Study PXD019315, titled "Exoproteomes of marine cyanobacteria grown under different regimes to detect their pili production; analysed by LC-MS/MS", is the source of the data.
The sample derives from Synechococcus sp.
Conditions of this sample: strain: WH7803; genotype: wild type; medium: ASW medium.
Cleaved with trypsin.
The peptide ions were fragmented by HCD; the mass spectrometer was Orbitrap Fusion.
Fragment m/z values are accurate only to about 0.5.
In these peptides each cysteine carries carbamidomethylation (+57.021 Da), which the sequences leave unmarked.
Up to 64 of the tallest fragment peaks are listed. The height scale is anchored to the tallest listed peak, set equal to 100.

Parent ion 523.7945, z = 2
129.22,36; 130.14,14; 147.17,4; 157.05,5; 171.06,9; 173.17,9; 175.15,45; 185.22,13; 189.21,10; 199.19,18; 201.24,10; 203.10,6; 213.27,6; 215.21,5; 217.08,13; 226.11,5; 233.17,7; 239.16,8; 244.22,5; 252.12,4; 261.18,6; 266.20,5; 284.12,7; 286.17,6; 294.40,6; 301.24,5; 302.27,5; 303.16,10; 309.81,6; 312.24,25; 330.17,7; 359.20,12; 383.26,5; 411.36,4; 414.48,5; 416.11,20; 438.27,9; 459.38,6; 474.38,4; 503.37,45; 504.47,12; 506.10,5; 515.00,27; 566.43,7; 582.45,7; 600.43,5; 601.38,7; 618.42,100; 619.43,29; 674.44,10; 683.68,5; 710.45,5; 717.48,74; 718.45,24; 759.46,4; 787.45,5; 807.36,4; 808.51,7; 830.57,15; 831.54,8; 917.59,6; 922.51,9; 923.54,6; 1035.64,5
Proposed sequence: ESLVDSIKR [99%]
PTMs: none
Theoretical neutral mass: 1045.5768 Da
Mass error: -2.2 ppm
Cleavages seen: 7 of 8
Protein: Adenosylhomocysteinase (ahcY, A0A2P7EEW2)
Position in protein: 245-253
Neutral mass: 1045.574 Da
Order taken from the database: S6-I7
Assignments: y(1) +R 175.15, y(2) +K 303.16, y(4) +SI 503.37, y(5) +D 618.42, y(5)(2+) 309.81, y(6) +V 717.48, y(6)(2+) 359.20, y(7) +L 830.57, y(8) +S 917.59, y(8)(2+) 459.38, b(2) +ES 217.08, b(3) +L 330.17, y(1)-H2O 157.05, y(2)-NH3 286.17, y(5)-H2O 600.43, y(5)-NH3 601.38, b(2)-H2O 199.19, b(3)-H2O 312.24, b(4)-H2O 411.36, a(2) 189.21, parent-H2O(2+) 515.00, y(4) isotope 504.47, y(5) isotope 619.43, y(6) isotope 718.45, y(7) isotope 831.54